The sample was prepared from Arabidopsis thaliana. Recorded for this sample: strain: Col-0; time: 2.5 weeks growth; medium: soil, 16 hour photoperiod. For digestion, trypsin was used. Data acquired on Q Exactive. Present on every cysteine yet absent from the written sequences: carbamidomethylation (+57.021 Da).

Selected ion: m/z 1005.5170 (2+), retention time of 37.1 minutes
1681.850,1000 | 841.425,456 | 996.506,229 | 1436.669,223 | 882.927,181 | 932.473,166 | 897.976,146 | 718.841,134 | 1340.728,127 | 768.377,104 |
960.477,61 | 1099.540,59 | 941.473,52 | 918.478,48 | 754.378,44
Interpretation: TNLPEDLKERFEEYVK (prob. 90%)
Modifications: none | Calculated mass: 2009.0106 Da | Intensity explained: 78% | Cleavages seen: 6 of 15 | Order not shown by the fragments: T1-N2, P4-D6, L7-K8, E9-Y14
Ion assignments:
- 841.43: y13++
- 882.93: b14++
- 897.98: y14++
- 932.47: b15++
- 996.51: p-H2O++
- 1099.54: y8
- 1340.73: y10
- 1681.85: y13